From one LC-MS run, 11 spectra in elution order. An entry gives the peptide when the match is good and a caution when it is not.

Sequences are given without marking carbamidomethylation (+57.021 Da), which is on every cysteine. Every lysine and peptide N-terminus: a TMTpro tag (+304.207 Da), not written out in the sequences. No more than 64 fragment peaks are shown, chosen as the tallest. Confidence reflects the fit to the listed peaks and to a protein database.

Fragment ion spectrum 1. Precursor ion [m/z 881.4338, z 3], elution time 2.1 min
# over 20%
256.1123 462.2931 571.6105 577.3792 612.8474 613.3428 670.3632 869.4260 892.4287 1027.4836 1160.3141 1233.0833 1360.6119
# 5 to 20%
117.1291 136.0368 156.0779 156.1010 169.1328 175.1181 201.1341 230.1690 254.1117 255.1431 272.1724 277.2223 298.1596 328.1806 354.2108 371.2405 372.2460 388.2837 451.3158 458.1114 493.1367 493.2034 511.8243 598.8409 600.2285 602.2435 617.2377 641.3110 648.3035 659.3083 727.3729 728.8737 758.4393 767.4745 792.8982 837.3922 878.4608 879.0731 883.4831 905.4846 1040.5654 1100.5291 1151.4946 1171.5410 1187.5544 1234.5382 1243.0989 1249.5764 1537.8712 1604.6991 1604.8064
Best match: KAN[Deamidated]DGEGGDEEAGTEEAVPR as its M+2 isotope
Match confidence: uncertain, 60%
Peaks accounted for: 175.1181 -> y1 | 255.1431 -> y2-NH3 | 272.1724 -> y2 | 354.2108 -> y3-NH3 | 371.2405 -> y3 | 462.2931 -> b3²⁺ | 612.8474 -> b6²⁺ | 727.3729 -> b9²⁺ | 1187.5544 -> y11

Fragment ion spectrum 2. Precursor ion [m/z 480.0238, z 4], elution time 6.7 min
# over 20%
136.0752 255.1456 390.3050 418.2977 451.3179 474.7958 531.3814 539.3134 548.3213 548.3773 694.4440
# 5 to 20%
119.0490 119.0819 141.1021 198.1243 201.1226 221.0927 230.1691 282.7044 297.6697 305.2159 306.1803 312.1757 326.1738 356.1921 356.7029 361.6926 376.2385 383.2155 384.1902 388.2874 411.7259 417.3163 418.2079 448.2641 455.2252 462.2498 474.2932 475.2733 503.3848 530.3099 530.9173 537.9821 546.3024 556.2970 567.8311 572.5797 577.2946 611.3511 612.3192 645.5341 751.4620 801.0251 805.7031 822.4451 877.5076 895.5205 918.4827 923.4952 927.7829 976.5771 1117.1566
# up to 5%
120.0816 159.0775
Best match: IIYGGSVTGAT[Dehydrated]CK
Match confidence: favoured, 70%
Also possible: IIYGGSVT[Dehydrated]GATCK [outside chance, 5%]
The peaks do not settle the modification site.
Peaks accounted for (best match): 136.0752 -> imm(Y) | 159.0775 -> int(TG) | 201.1226 -> int(VT) | 221.0927 -> int(YG) | 305.2159 -> cleaved tag | 306.1803 -> y2²⁺ | 383.2155 -> y4²⁺ | 390.3050 -> a1 | 411.7259 -> y5²⁺ | 418.2977 -> b1 | 451.3179 -> y1 | 462.2498 -> y6²⁺ | 503.3848 -> a2 | 531.3814 -> b2 | 611.3511 -> y2 | 612.3192 -> y10²⁺ | 694.4440 -> b3 | 751.4620 -> b4 | 822.4451 -> y5 | 877.5076 -> b6-H2O | 895.5205 -> b6 | 923.4952 -> y6 | 976.5771 -> b7-H2O

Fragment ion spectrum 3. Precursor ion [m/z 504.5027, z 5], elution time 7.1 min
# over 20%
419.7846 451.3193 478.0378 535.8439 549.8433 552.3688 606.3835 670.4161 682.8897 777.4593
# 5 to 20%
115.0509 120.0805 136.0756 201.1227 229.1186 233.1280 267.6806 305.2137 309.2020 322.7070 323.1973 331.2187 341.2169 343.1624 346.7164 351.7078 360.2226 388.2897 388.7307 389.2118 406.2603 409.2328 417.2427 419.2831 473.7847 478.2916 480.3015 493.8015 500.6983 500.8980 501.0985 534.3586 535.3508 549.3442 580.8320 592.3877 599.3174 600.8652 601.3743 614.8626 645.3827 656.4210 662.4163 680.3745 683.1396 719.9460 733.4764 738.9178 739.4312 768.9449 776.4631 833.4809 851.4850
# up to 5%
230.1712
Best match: TKPYIQVDIGGGQTK as its M+1 isotope
Match confidence: secure, 99%
Matched intensity: 60%
Protein match: Endoplasmic reticulum chaperone BiP (HSPA5, P11021)
Protein's organism: Homo sapiens
Order taken from the database: P3-Y4, G10-Q13
Peaks accounted for: 115.0509 -> int(GG) | 136.0756 -> imm(Y) | 201.1227 -> int(DI-CO) | 229.1186 -> int(DI) | 267.6806 -> y2-H2O²⁺ | 305.2137 -> cleaved tag | 341.2169 -> int(IQV) | 343.1624 -> int(QVD) | 360.2226 -> y4-H2O²⁺ | 388.7307 -> y5-H2O²⁺ | 406.2603 -> b1 | 417.2427 -> y6-H2O²⁺ | 419.7846 -> b2²⁺ | 451.3193 -> y1 | 473.7847 -> y7-H2O²⁺ | 500.6983 -> parent-H2O⁵⁺ | 500.8980 -> parent-NH3⁵⁺ | 501.0985 -> parent-NH3⁵⁺+i | 534.3586 -> y2-H2O | 549.8433 -> b4²⁺ | 552.3688 -> y2 | 580.8320 -> y9-H2O²⁺ | 606.3835 -> b5²⁺ | 662.4163 -> y3-H2O | 670.4161 -> b6²⁺ | 719.9460 -> b7²⁺ | 768.9449 -> b8-NH3²⁺ | 776.4631 -> y5-H2O | 777.4593 -> b8²⁺ | 833.4809 -> y6-H2O | 851.4850 -> y6

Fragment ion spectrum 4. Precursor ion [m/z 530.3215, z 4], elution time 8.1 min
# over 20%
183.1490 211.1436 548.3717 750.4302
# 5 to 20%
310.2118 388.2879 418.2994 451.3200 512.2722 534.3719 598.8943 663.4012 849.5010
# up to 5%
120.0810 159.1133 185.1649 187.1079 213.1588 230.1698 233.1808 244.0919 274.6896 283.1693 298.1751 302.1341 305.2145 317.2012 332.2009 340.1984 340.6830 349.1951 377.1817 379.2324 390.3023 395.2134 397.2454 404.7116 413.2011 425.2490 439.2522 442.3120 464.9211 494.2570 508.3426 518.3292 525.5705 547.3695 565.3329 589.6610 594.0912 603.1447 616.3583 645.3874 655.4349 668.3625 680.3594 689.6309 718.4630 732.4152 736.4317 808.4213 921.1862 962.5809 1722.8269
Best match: LM[Oxidation]DQLEALKK as its M+1 isotope
Match confidence: favoured, 80%
Also possible: LM[Oxidation]DQ[Deamidated]LEALKK [outside chance, 10%]
Deamidation and a 13C precursor both add about 1 Da.
Protein match: Vacuolar protein sorting-associated protein VTA1 homolog (VTA1, Q9NP79)
Protein's organism: Homo sapiens
Peaks accounted for (best match): 305.2145 -> cleaved tag | 390.3023 -> a1 | 418.2994 -> b1 | 442.3120 -> y2²⁺ | 451.3200 -> y1 | 518.3292 -> y8³⁺ | 525.5705 -> parent-H2O⁴⁺ | 534.3719 -> y4²⁺ | 565.3329 -> b2 | 598.8943 -> y5²⁺ | 616.3583 -> b3-CH4SO | 655.4349 -> y6²⁺ | 680.3594 -> b3 | 808.4213 -> b4

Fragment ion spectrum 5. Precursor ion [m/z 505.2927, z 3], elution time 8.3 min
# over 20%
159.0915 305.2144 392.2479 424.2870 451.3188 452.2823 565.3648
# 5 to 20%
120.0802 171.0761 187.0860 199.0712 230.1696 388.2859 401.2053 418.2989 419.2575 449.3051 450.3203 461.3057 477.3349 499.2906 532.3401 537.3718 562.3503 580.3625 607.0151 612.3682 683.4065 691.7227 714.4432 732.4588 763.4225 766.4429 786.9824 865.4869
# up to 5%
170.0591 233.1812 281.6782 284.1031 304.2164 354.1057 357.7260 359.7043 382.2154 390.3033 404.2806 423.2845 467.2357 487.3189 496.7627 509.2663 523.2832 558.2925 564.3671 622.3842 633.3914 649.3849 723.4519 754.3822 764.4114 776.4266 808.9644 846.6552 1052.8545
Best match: FIWNS[Dehydrated]EK
Match confidence: probable, 85%
Also possible: FIWNSE[Dehydrated]K [outside chance, 5%]
The peaks do not settle the modification site.
Matched intensity: 63%
Protein match: Sodium/potassium-transporting ATPase subunit beta-1 (ATP1B1, P05026)
Protein's organism: Homo sapiens
Order taken from the database: none
Peaks accounted for (best match): 120.0802 -> imm(F) | 159.0915 -> imm(W) | 171.0761 -> int(S[Dehydrated]E-CO) | 199.0712 -> int(S[Dehydrated]E) | 281.6782 -> y2-H2O²⁺ | 305.2144 -> cleaved tag | 382.2154 -> y4²⁺ | 424.2870 -> a1 | 451.3188 -> y1 | 452.2823 -> b1 | 499.2906 -> parent-H2O³⁺ | 523.2832 -> y6-NH3²⁺ | 537.3718 -> a2 | 562.3503 -> y2-H2O | 565.3648 -> b2 | 580.3625 -> y2 | 649.3849 -> y3 | 723.4519 -> a3 | 763.4225 -> y4 | 865.4869 -> b4

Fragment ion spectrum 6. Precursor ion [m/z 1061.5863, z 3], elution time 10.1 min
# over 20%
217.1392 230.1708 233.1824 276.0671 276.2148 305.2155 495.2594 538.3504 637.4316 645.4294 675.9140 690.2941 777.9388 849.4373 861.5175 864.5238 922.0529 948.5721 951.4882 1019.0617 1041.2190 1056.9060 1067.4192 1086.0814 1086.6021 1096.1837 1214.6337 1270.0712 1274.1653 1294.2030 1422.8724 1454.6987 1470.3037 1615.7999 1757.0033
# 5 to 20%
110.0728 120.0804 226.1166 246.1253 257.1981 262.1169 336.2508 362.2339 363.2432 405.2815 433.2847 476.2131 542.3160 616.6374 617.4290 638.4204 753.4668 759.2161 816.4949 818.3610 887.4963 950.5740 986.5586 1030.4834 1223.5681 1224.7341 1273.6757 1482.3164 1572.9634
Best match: GAVLVCDM[Oxidation]SSNFLSKPVDVSK as its M+1 isotope
Match confidence: uncertain, 40%
Peaks accounted for: 120.0804 -> imm(F) | 305.2155 -> cleaved tag | 362.2339 -> b1 | 405.2815 -> a2 | 538.3504 -> y2 | 617.4290 -> a4 | 637.4316 -> y3 | 645.4294 -> b4 | 864.5238 -> y10²⁺ | 948.5721 -> y6 | 1454.6987 -> b11

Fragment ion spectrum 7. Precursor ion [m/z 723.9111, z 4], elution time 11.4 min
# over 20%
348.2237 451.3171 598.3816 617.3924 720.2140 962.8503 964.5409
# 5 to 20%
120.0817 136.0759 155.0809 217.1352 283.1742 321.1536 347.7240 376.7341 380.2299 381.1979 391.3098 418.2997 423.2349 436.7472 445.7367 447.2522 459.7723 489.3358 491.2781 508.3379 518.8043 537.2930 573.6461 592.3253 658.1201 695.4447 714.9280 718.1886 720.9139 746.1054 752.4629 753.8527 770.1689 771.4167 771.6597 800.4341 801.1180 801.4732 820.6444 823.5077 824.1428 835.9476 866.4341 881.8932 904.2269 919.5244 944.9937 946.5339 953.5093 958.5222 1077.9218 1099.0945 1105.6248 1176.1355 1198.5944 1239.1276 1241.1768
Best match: IAQPSYPPARPASTLN[Deamidated]VAGPFK as its M+1 isotope
Match confidence: probable, 90%
Matched intensity: 37%
Protein match: Synaptopodin-2 (SYNPO2, Q9UMS6)
Protein's organism: Homo sapiens
Order taken from the database: P4-S5, P7-V17
Peaks accounted for: 120.0817 -> imm(F) | 136.0759 -> imm(Y) | 348.2237 -> y3²⁺ | 376.7341 -> y4²⁺ | 418.2997 -> b1 | 451.3171 -> y1 | 489.3358 -> b2 | 598.3816 -> y2 | 617.3924 -> b3 | 695.4447 -> y3 | 752.4629 -> y4 | 801.4732 -> b5 | 823.5077 -> y5 | 919.5244 -> b15-NH3²⁺ | 946.5339 -> b6-H2O | 964.5409 -> b6 | 1099.0945 -> b19²⁺

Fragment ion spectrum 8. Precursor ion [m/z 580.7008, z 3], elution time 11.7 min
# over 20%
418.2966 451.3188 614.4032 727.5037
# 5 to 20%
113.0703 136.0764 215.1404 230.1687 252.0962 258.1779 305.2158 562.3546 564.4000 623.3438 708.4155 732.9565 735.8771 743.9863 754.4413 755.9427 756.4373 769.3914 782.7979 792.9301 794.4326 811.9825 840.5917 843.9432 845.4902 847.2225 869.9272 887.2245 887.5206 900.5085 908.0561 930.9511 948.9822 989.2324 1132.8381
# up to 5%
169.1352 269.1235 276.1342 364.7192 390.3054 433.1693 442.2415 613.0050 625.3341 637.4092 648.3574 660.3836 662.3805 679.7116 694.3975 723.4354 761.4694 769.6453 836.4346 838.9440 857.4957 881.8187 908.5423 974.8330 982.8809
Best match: IPVIIERYK as its M+1 isotope
Match confidence: probable, 85%
Matched intensity: 29%
Order taken from the database: P2-I4, E6-Y8
Peaks accounted for: 136.0764 -> imm(Y) | 305.2158 -> cleaved tag | 390.3054 -> a1 | 418.2966 -> b1 | 451.3188 -> y1 | 727.5037 -> b4 | 840.5917 -> b5

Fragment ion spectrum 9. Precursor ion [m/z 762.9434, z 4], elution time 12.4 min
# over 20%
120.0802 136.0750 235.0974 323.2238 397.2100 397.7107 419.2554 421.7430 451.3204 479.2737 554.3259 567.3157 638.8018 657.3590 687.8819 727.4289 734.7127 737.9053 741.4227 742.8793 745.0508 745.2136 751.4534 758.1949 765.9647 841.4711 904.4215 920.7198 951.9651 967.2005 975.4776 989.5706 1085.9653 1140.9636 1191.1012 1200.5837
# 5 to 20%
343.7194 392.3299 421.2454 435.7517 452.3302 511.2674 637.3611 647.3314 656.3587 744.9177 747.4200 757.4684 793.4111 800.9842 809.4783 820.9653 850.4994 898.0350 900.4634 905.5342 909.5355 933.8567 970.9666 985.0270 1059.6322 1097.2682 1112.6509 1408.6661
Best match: NPPDIVGKTSQVTLYVFEK as its M+1 isotope
Match confidence: favoured, 65%
Peaks accounted for: 120.0802 -> imm(F) | 136.0750 -> imm(Y) | 419.2554 -> b1 | 451.3204 -> y1 | 727.4289 -> y3 | 758.1949 -> parent-H2O⁴⁺ | 765.9647 -> b9²⁺ | 809.4783 -> b10²⁺ | 841.4711 -> b5 | 989.5706 -> y5

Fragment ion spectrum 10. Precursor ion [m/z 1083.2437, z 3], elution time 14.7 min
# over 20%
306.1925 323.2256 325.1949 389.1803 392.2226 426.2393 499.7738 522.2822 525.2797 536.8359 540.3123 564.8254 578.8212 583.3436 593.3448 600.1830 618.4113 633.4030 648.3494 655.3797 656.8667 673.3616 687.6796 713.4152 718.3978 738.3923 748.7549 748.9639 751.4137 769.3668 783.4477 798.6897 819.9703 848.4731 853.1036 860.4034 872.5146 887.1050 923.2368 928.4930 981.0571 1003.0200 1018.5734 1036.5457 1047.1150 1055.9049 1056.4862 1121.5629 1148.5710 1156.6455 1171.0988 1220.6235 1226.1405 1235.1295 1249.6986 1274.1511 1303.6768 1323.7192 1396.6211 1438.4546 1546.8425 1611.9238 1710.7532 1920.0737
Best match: NHVQPYIPSILEALM[Oxidation]VPTSQGFTEVR as its M+1 isotope
Match confidence: probable, 90%
Matched intensity: 24%
Protein match: Protein Niban 2 (NIBAN2, Q96TA1)
Protein's organism: Homo sapiens
Order taken from the database: N1-V3, P5-Y6, P8-E12, A13-M15, P17-R26
Peaks accounted for: 389.1803 -> int(QPY) | 392.2226 -> b4²⁺ | 522.2822 -> b6²⁺ | 578.8212 -> b7²⁺ | 655.3797 -> b3 | 718.3978 -> b10-H2O²⁺ | 783.4477 -> b4 | 848.4731 -> b12²⁺ | 1121.5629 -> y10 | 1156.6455 -> b7 | 1220.6235 -> y11 | 1323.7192 -> b9-NH3

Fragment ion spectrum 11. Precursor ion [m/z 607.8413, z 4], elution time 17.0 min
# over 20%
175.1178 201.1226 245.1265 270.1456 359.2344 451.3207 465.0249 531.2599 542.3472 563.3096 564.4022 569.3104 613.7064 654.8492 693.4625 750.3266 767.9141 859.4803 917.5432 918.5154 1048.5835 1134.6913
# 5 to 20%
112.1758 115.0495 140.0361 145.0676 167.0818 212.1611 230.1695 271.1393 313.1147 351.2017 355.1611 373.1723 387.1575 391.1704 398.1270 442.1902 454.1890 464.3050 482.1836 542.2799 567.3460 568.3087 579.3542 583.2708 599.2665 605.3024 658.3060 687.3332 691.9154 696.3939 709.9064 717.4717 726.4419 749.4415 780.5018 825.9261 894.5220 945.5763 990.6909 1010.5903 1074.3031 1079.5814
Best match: WLLAEMLGDLSDSQLK as its M+1 isotope
Match confidence: probable, 90%
Matched intensity: 23%
Protein match: Eukaryotic translation initiation factor 3 subunit K (EIF3K, Q9UBQ5)
Protein's organism: Homo sapiens
Order taken from the database: W1-E5, L7-S11, D12-Q14
Peaks accounted for: 373.1723 -> int(GDLS) | 451.3207 -> y1 | 564.4022 -> y2 | 894.5220 -> y5 | 917.5432 -> b5 | 1048.5835 -> b6

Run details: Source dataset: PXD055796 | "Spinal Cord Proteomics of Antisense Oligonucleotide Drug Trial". Taxonomy: Homo sapiens. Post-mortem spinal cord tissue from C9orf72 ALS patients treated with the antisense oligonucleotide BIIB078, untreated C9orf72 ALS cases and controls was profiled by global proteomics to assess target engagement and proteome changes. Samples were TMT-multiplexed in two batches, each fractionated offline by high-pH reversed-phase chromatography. Recorded for this sample: run type: fraction series; material: spinal cord tissue; extract: high-pH reversed-phase peptide fraction; fraction: 24. The digesting enzyme was trypsin. Mass spectrometer Orbitrap Astral, fragmentation HCD.